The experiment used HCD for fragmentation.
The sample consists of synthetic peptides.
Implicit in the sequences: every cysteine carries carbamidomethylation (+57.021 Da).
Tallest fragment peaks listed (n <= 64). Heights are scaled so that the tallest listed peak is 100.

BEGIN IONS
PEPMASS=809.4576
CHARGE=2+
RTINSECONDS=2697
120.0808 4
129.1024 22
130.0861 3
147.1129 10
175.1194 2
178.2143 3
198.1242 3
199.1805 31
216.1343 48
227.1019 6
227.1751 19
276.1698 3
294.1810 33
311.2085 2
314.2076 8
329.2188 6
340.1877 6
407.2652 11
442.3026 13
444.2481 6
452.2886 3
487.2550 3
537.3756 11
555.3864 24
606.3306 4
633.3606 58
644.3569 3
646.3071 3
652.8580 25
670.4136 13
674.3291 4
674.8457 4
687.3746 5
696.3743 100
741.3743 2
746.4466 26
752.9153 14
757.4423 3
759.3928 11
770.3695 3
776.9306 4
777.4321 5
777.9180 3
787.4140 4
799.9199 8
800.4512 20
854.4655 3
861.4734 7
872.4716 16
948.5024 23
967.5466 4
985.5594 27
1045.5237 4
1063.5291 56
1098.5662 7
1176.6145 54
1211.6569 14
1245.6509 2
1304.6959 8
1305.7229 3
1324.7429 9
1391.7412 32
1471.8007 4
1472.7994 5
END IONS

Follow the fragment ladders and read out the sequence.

The uncharged mass of the precursor at m/z 809.4576 (2+) is 1616.901 Da.

y series, C-terminal end first, starting from the mass of water plus a proton (19.018):
y1 147.1129: +128.0951 = K
y2 294.1810: +147.0681 = F
y3 407.2652: +113.0842 = L/I
y5 633.3606: +226.0954 = tentatively E + P, order unknown
y6 746.4466: +113.0860 = L/I
y7 861.4734: +115.0268 = D
y8 948.5024: +87.0290 = S
y9 1063.5291: +115.0267 = D
y10 1176.6145: +113.0854 = L/I
y12 1391.7412: +215.1267 = tentatively K + S, order unknown
Delta (MH+ - last y): 226.17 = possibly L/I + L/I

b ladder, starting at 1.007 for a proton, read from the N-terminus:
b2 227.1751: +226.1678 = possibly L/I + L/I
b3 314.2076: +87.0325 = S
b4 442.3026: +128.0950 = K
b5 555.3864: +113.0838 = L/I
b6 670.4136: +115.0272 = D
b7 757.4423: +87.0287 = S
b8 872.4716: +115.0293 = D
b9 985.5594: +113.0878 = L/I
b11 1211.6569: +226.0975 = tentatively E + P, order unknown
b12 1324.7429: +113.0860 = L/I
b13 1471.8007: +147.0578 = F
Delta (MH+ - H2O - last b): 128.10 = K

So far the sequence reads (226.1678 Da)SKLDSDL(226.0975 Da)LFK, with masses in place of the unread parts. I and L are not distinguished.

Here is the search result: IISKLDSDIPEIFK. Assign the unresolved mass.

226.1678 = II (calculated 226.168)
226.0975 = PE (calculated 226.095)
The peptide's calculated mass is 1616.903 Da.

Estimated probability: 99%
Interpreted peaks: 696.3743 y12^2+, 633.3606 y5, 1063.5291 y9, 1176.6145 y10, 216.1343 internal SK, 294.1810 y2, 1391.7412 y12, 199.1805 a2, 985.5594 b9, 746.4466 y6, 652.8580 y11^2+, 555.3864 b5, 948.5024 y8, 129.1024 y1-H2O, 800.4512 precursor-H2O^2+, 227.1751 b2, 872.4716 b8, 1211.6569 b11, 752.9153 y13^2+, 670.4136 b6, 442.3026 b4, 537.3756 b5-H2O, 407.2652 y3, 147.1129 y1, 1324.7429 b12, 314.2076 b3, 861.4734 y7, 227.1019 internal PE, 329.2188 internal ISK, 340.1877 internal IPE, 444.2481 internal SKLD, 687.3746 y12-H2O^2+, 1472.7994 b13 iso1, 120.0808 imm(F), 967.5466 b9-H2O, 1045.5237 y9-H2O, 606.3306 b11^2+, 1471.8007 b13, 487.2550 internal PEIF, 854.4655 b8-H2O, 757.4423 b7, 276.1698 y2-H2O, 198.1242 internal SK-H2O, 130.0861 y1-NH3, 311.2085 internal ISK-H2O